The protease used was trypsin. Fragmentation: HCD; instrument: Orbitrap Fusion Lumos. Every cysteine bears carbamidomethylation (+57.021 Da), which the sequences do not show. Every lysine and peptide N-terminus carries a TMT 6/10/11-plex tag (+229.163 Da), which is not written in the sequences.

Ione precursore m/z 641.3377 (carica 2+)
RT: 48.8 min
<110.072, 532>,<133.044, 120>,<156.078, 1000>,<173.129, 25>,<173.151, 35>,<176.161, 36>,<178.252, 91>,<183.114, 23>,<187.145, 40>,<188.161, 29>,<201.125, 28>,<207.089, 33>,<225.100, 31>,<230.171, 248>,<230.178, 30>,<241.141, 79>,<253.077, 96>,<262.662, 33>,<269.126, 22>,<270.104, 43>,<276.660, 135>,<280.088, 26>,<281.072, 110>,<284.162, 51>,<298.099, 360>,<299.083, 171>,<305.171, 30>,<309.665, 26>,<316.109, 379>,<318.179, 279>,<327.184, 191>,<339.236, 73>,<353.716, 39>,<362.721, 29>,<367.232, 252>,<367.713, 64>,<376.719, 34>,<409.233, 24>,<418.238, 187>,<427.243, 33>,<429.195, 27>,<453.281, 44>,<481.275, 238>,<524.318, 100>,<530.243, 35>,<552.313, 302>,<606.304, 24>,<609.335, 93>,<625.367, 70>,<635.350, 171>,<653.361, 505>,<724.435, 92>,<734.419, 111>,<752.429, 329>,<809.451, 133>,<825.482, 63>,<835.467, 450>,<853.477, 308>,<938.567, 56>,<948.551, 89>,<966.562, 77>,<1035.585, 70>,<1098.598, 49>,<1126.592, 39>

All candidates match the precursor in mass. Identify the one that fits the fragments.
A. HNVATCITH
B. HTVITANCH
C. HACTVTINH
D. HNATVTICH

D, HNATVTICH. Ion types: b and y; matched: 7 for A, 5 for B, 3 for C and 15 for D.

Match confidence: firm, 99%
Ion assignments: y1 156.078; immonium H 110.072; b4 653.361; b6-18 835.467; y2 316.109; y2-18 298.099; b5 752.429; b6 853.477; b3 552.313; b4-18^2+ 318.179; b1 367.232; tag ion 230.171; b2 481.275; b4^2+ 327.184; b6-18^2+ 418.238; b4-18 635.350; immonium C(cam) 133.044; b5-18 734.419; a3 524.318; a5 724.435; b7-18 948.551; b7 966.562; a1 339.236; a4 625.367; b5-18^2+ 367.713; a6 825.482; a7 938.567; a8 1098.598; a2 453.281; b8 1126.592; y4 530.243; b5^2+ 376.719; b6^2+ 427.243; int. TV 201.125; y3 429.195; int. TV-28 173.129; int. TV-18 183.114